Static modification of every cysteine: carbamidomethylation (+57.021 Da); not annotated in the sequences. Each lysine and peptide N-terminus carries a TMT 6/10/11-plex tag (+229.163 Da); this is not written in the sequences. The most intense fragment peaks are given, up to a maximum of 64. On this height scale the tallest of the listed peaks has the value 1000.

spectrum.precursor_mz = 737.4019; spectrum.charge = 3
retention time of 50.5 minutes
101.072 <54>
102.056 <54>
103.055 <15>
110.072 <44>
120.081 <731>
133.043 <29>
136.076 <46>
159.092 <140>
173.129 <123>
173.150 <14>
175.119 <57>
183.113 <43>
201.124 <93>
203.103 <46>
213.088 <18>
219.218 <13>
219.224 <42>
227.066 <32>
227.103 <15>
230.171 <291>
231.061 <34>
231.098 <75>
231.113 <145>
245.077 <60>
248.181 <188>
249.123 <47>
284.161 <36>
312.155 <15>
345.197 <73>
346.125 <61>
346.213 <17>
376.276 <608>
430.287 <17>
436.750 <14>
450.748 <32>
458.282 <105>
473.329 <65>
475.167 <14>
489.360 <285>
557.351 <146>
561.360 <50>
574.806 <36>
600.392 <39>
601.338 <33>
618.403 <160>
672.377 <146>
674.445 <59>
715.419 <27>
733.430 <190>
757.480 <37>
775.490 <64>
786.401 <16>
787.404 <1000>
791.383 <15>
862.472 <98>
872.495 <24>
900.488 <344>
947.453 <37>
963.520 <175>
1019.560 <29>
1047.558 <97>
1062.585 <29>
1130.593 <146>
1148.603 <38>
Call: DLVDDIFTVTEDEIK
Conf.: almost certain
Alternative assignments: nothing close
Elemental formula: C93[13C]8H162N18[15N]2O34 | Intensity explained: 83% | Bond coverage: 14 of 14 | Species: Homo sapiens | Observed mass: 2209.184 Da
Assigned peaks:
m/z 102.056: E immonium
m/z 120.081: F immonium
m/z 173.129: internal-TV-CO
m/z 183.113: internal-TV-H2O
m/z 201.124: internal-TV
m/z 203.103: internal-TE-CO
m/z 213.088: internal-TE-H2O
m/z 227.066: internal-ED-H2O
m/z 230.171: cleaved tag
m/z 231.061: internal-DD
m/z 231.098: internal-TE
m/z 231.113: internal-FT-H2O
m/z 245.077: internal-ED
m/z 249.123: internal-FT
m/z 345.197: b1
m/z 346.125: internal-TED
m/z 376.276: y1
m/z 430.287: a2
m/z 458.282: b2
m/z 475.167: internal-TEDE
m/z 489.360: y2
m/z 557.351: b3
m/z 600.392: y3-H2O
m/z 618.403: y3
m/z 672.377: b4
m/z 715.419: y4-H2O
m/z 733.430: y4
m/z 787.404: b5
m/z 862.472: y5
m/z 872.495: a6
m/z 900.488: b6
m/z 963.520: y6
m/z 1019.560: a7
m/z 1047.558: b7
m/z 1062.585: y7
m/z 1130.593: b8-H2O
m/z 1148.603: b8

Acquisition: The analysed material came from Homo sapiens. Proteins were proteolysed with trypsin. Fragmentation was done with HCD.